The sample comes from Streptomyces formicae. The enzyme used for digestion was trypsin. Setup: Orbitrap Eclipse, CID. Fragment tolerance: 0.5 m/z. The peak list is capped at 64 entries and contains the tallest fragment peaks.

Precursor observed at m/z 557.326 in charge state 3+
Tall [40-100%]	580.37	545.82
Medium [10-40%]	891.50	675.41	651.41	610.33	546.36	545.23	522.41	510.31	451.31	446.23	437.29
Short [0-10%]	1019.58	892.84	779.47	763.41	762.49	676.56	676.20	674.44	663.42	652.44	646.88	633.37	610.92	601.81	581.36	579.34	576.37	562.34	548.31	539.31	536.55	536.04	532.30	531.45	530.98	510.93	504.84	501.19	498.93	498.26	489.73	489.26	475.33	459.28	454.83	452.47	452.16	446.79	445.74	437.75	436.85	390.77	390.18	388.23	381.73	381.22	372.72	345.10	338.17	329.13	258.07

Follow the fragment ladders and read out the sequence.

The precursor's neutral mass is 1668.956 Da, given m/z 557.326 and charge 3+.

y ions in order from the C-terminus, measured from water plus a proton (19.018):
y1 451.31: +432.29 = K(+304.21)
y2 580.37: +129.06 = E
y3 651.41: +71.04 = A
y4 779.47: +128.06 = Q
MH+ minus the last y ion: 890.49 = unidentified residues

Stepping through the b ions from the N-terminus, beginning from a proton (1.007):
b2 475.33: +474.32 = a gap, perhaps A + V, or G + L/I, after taking off the terminal +304.21
b3 576.37: +101.04 = T
b4 675.41: +99.04 = V
b5 762.49: +87.08 = S
b6 891.50: +129.01 = E
b7 1019.58: +128.08 = Q
Spacing between the final b ion and MH+ minus water: 632.37 = unidentified residues

Reading, N- to C-terminus: <gap 474.32>TVSEQAEK[TMTpro] (unresolved stretches are given as masses).

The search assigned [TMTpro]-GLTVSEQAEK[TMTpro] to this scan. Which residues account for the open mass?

[TMTpro]-GL weighs 474.313, for the gap of 474.32.
Peptide mass: 1668.954 Da (calculated).

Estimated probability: 0.99
Fragment matches: 372.72 b5-H2O^2+, 381.73 b5^2+, 390.18 y4^2+, 437.29 b6-H2O^2+, 451.31 y1, 452.16 y1 isotope, 454.83 y5^2+, 475.33 b2, 498.26 y6^2+, 510.31 b7^2+, 545.82 b8^2+, 562.34 y2-H2O, 576.37 b3, 580.37 y2, 581.36 y2 isotope, 610.33 b9^2+, 633.37 y3-H2O, 651.41 y3, 652.44 y3 isotope, 675.41 b4, 762.49 b5, 763.41 b5 isotope, 779.47 y4, 891.50 b6, 1019.58 b7